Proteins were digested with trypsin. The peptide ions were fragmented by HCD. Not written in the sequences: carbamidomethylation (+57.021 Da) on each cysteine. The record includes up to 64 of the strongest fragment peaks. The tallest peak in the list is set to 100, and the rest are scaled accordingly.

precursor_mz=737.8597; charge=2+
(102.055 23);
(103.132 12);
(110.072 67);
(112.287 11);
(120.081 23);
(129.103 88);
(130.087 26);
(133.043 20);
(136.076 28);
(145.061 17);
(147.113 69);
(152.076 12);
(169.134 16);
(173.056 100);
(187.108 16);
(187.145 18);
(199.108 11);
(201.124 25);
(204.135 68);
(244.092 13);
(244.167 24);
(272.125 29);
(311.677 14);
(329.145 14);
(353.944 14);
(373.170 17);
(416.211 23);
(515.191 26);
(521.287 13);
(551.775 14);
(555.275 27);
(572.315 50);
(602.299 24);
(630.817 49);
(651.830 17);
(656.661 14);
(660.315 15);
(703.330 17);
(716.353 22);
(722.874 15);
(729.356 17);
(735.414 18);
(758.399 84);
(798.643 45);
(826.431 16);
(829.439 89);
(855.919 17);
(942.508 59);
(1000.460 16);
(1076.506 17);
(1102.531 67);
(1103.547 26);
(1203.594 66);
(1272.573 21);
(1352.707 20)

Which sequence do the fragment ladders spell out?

The precursor at m/z 737.8597 with charge 2+ has a neutral mass of 1473.705 Da.

The y series goes from the C-terminus, and its starting value is water plus a proton (19.018):
y1 147.113: +128.095 = K
y2 204.135: +57.022 = G
y4 416.211: +212.076 = perhaps D + P (order unknown)
y5 572.315: +156.104 = R
y6 758.399: +186.084 = W
y7 829.439: +71.040 = A
y8 942.508: +113.069 = L/I
y9 1102.531: +160.023 = C(+57.02)
y10 1203.594: +101.063 = T
Final y -> MH+: 271.12 = perhaps D + R (order unknown)

Take a proton (1.007) as the start and read the b series from the N-terminus:
b(n) 173.056: +172.049 = perhaps D + G (order unknown)
b(n) 272.125: +99.069 = V
b(n) 373.170: +101.045 = T

Together the steps give (172.049 Da)VTCLAWR(212.076 Da)GK, with each open stretch written as its mass. Leu and Ile weigh the same, so both are written L.

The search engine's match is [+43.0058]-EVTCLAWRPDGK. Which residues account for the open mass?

Gap 172.049 -> [+43.0058]-E (172.048)
Gap 212.076 -> PD (212.080)
The whole peptide comes to 1473.703 Da, against 1473.705 measured.

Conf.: secure
Peaks accounted for: 102.055 immonium E | 129.103 y1-H2O | 130.087 y1-NH3 | 133.043 immonium C(cam) | 145.061 a1 | 147.113 y1 | 173.056 b1 | 187.108 y2-NH3 | 201.124 internal-VT | 204.135 y2 | 272.125 b2 | 373.170 b3 | 416.211 y4 | 515.191 b4-H2O | 551.775 y9++ | 572.315 y5 | 602.299 y10++ | 651.830 y11++ | 729.356 precursor-NH3++ | 758.399 y6 | 829.439 y7 | 942.508 y8 | 1102.531 y9 | 1203.594 y10